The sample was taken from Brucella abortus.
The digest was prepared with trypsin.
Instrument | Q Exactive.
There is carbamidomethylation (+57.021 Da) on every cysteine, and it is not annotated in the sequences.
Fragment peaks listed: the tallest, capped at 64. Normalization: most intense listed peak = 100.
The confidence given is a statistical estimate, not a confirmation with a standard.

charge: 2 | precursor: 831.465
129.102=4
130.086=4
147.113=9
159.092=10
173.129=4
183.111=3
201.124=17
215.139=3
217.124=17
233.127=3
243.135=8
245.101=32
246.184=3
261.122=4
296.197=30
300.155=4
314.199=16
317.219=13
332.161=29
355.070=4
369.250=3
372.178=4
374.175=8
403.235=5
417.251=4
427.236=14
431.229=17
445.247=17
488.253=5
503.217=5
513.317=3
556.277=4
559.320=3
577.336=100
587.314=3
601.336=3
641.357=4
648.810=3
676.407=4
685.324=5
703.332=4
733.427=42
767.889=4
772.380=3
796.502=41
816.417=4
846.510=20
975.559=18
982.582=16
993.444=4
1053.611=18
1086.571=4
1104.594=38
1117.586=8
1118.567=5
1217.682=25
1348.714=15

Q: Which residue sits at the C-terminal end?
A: K (lysine).

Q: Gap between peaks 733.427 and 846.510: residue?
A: The gap comes to 113.083. The residue that fits is leucine or isoleucine (L/I), residue mass 113.084.

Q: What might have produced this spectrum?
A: ISIMLEELGVPYAVK
Match confidence: 0.99

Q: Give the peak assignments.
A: 129.102 [y1-H2O] | 130.086 [y1-NH3] | 147.113 [y1] | 173.129 [a2] | 183.111 [b2-H2O] | 201.124 [b2] | 215.139 [internal-LE-CO] | 233.127 [internal-PY-CO] | 243.135 [internal-LE] | 246.184 [y2] | 261.122 [internal-PY] | 296.197 [b3-H2O] | 300.155 [internal-ELG] | 317.219 [y3] | 332.161 [internal-PYA] | 372.178 [internal-LEE] | 374.175 [internal-MLE] | 417.251 [a4] | 427.236 [b4-H2O] | 431.229 [internal-VPYA] | 445.247 [b4] | 503.217 [internal-MLEE] | 577.336 [y5] | 676.407 [y6] | 733.427 [y7] | 816.417 [b7] | 846.510 [y8] | 975.559 [y9] | 1086.571 [y10-H2O] | 1104.594 [y10] | 1217.682 [y11] | 1348.714 [y12]